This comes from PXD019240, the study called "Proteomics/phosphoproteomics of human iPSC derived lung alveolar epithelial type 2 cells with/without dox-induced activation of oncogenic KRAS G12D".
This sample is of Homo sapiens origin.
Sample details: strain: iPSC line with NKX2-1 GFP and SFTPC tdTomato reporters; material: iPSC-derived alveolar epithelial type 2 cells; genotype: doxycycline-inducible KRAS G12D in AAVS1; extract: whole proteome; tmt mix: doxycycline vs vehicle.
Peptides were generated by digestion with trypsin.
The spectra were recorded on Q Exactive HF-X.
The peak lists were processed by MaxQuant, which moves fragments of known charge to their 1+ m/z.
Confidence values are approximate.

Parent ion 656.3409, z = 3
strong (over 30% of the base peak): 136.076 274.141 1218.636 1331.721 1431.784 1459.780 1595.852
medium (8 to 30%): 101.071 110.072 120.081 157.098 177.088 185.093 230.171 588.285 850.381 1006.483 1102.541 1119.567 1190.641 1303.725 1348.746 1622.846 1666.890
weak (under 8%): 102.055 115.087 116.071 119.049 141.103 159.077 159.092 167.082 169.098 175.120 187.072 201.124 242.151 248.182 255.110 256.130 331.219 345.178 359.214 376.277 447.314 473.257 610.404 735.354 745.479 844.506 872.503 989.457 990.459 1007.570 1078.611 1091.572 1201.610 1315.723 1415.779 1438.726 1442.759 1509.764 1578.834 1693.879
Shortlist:
1) [+229.1629]-ENDFDRLVLQYAPSA (0.99)
PTMs: a TMT 6/10/11-plex tag on the N-terminus
Molecular formula: C85[13C]4H136N21[15N]O28
Matched intensity: 80%
Cleavages seen: 13 of 14
Observed mass: 1966.001 Da
Stretches of unproven order: S14-A15
Ions assigned: [(1459.780, "b_10"), (274.141, "y_3"), (136.076, "imm. Y"), (1331.721, "b_9"), (1431.784, "a_10"), (1218.636, "b_8"), (185.093, "internal PS"), (230.171, "cleaved tag"), (1622.846, "b_11"), (120.081, "imm. F"), (157.098, "internal PS-CO"), (588.285, "b_3"), (1190.641, "a_8"), (177.088, "y_2"), (1006.483, "b_6"), (1303.725, "a_9"), (1102.541, "b_7-NH3"), (1119.567, "b_7"), (850.381, "b_5"), (101.071, "imm. Q"), (1201.610, "b_8-NH3"), (359.214, "b_1"), (256.130, "y_3-H2O"), (1693.879, "b_12"), (1091.572, "a_7"), (989.457, "b_6-NH3"), (242.151, "internal LQ"), (102.055, "imm. E"), (159.077, "y_2-H2O"), (141.103, "internal AP-CO"), (167.082, "internal PS-H2O"), (735.354, "b_4"), (169.098, "internal AP"), (331.219, "a_1"), (1442.759, "b_10-NH3"), (473.257, "b_2"), (345.178, "y_4")]